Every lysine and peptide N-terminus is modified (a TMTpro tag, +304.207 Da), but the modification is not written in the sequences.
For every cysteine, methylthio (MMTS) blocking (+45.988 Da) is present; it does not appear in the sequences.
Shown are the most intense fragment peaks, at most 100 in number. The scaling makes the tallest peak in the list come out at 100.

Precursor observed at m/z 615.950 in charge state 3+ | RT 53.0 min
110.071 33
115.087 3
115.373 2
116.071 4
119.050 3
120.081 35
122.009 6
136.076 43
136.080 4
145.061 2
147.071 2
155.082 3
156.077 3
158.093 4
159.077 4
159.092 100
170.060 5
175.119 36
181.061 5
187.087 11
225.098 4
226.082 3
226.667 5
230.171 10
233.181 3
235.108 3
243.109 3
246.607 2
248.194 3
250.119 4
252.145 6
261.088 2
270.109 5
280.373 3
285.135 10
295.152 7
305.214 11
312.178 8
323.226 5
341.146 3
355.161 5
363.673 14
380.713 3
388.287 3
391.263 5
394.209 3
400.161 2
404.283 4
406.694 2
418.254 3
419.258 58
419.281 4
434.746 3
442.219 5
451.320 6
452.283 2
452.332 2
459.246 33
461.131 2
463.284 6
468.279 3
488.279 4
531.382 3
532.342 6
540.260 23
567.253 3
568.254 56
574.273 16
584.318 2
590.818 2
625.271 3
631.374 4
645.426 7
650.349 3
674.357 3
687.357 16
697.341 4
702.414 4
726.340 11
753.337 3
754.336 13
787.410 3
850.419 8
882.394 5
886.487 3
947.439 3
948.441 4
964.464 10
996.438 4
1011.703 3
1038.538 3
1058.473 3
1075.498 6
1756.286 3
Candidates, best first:
  NCWQNYLDFHR | 99%
Modifications: only the fixed ones; Explained intensity: 69%; Protein match: Cytochrome c oxidase subunit 6B1 (COX6B1, P14854); Residues: 29-39; Species: Homo sapiens; Precursor neutral mass: 1844.828 Da; Residues the ladder does not order: none
Fragment ions:
ion	m/z
y1	175.12
y2	312.18
y3	459.25
y4	574.27
y5	687.36
y6	850.42
y7	964.46
b1	419.26
b2	568.25
b3	754.34
b4	882.39
b5	996.44
y1-NH3	158.09
y2-NH3	295.15
y3-NH3	442.22
y7-NH3	947.44
y8-NH3	1075.50
a1	391.26
a2	540.26
a3	726.34
internal QN	243.11
internal FH	285.14
internal DFH	400.16
imm H	110.07
imm F	120.08
imm Y	136.08
imm W	159.09
cleaved tag	305.21
y7-NH3 13C	948.44

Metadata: Sample origin: Homo sapiens. Sample conditions: strain: LNCaP; material: nuclear lysate. Digested with trypsin. Instrument = Orbitrap Exploris 480; fragmentation = HCD.